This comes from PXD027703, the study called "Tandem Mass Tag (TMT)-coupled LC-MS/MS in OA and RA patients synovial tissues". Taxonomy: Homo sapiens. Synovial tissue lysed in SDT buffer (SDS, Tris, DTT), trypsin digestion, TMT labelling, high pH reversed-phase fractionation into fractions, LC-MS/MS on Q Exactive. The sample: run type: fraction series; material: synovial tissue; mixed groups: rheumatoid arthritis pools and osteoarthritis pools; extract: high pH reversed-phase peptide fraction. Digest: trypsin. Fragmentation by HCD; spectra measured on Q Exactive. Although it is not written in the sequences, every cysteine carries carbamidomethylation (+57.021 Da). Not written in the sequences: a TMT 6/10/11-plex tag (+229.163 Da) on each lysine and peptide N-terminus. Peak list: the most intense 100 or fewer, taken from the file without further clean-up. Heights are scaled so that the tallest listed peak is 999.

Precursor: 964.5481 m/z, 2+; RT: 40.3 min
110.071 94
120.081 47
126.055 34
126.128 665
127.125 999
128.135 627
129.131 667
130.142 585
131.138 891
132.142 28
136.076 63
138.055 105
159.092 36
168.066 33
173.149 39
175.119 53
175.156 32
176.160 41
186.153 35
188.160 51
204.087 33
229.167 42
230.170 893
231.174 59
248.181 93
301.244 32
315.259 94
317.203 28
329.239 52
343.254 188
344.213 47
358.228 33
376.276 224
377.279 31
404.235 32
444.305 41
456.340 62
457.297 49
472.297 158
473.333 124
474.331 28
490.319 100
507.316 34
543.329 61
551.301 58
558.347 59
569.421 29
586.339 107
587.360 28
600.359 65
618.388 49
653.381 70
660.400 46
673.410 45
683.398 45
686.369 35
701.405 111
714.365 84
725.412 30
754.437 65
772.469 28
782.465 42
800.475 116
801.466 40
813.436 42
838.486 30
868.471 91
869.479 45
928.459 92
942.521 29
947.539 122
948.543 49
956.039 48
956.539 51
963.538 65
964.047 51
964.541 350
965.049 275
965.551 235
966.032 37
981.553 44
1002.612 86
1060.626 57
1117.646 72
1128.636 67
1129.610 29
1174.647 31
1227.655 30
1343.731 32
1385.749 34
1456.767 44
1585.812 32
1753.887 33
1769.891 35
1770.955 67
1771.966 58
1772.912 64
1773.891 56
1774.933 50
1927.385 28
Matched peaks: 120.081 [Imm-F]; 126.128 [reporter]; 127.125 [reporter]; 128.135 [reporter]; 129.131 [reporter]; 130.142 [reporter]; 131.138 [reporter]; 132.142 [reporter isotope]; 136.076 [Imm-Y]; 230.170 [tag ion]; 231.174 [tag ion isotope]; 315.259 [a1]; 343.254 [b1]; 376.276 [y1]; 377.279 [y1 isotope]; 444.305 [a2]; 472.297 [b2]; 490.319 [y2]; 543.329 [b3]; 600.359 [b4]; 653.381 [y3]; 673.410 [a5]; 683.398 [b5-18]; 701.405 [b5]; 754.437 [y4]; 782.465 [b6-18]; 800.475 [b6]; 868.471 [y5]; 869.479 [y5 isotope]; 947.539 [b7]; 948.543 [b7 isotope]; 956.039 [precursor-17(2+)]; 956.539 [precursor-17(2+) isotope]; 981.553 [y6]; 1060.626 [b8]; 1128.636 [y7]; 1174.647 [b9]; 1385.749 [y10]
ID: LEAGTVFINTYNK
Posterior probability: 99%
Modifications: only the fixed ones
Elemental formula: C83[13C]8H144N18[15N]2O25
Calculated monoisotopic mass: 1927.0821 Da
Error: -0.2 ppm
Explained intensity: 67%
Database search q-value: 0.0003
Protein match: Mitochondrial 10-formyltetrahydrofolate dehydrogenase (ALDH1L2, Q3SY69)
Protein positions: 874-886
Species: Homo sapiens
Order not shown by the fragments: none